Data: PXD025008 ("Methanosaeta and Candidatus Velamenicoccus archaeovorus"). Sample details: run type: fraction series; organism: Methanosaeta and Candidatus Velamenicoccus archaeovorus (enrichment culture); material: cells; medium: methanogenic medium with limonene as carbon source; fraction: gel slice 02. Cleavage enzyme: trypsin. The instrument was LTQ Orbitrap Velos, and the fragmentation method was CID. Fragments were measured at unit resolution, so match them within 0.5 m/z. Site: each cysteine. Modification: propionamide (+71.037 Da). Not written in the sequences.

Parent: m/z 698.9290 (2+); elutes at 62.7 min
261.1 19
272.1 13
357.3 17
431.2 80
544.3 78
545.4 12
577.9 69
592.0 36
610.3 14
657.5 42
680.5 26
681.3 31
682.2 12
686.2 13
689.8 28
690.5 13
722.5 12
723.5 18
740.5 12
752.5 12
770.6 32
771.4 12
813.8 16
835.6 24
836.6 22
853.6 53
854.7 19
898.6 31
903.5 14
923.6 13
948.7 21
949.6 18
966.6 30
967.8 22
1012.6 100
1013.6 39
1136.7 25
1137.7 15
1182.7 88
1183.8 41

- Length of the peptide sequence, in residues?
  Its length is 13 residues.

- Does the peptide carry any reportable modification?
  No, none.

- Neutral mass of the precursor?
  The m/z less the proton mass (1.00728), all multiplied by 2, is 1395.843 Da.

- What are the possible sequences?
  TLGINQLIIGINK
Probability correct: 99%

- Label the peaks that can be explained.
  * 261.1 = y(2)
* 431.2 = y(4)
* 544.3 = y(5)
* 657.5 = y(6)
* 770.6 = y(7)
* 898.6 = y(8)
* 1012.6 = y(9)
* 1182.7 = y(11)
* 592.0 = y(11)^2
* 272.1 = b(3)
* 740.5 = b(7)
* 853.6 = b(8)
* 966.6 = b(9)
* 1136.7 = b(11)
* 752.5 = y(7)-H2O
* 610.3 = b(6)-NH3
* 722.5 = b(7)-H2O
* 723.5 = b(7)-NH3
* 835.6 = b(8)-H2O
* 948.7 = b(9)-H2O
* 357.3 = a(4)
* 689.8 = prec-H2O^2
* 545.4 = y(5)+i
* 771.4 = y(7)+i
* 854.7 = b(8)+i
* 967.8 = b(9)+i
* 1013.6 = y(9)+i
* 1137.7 = b(11)+i
* 1183.8 = y(11)+i

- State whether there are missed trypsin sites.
  The peptide contains none.

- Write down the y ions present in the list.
  y2, y4, y5, y6, y7, y8, y9 and y11.

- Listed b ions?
  b3, b7, b8, b9 and b11.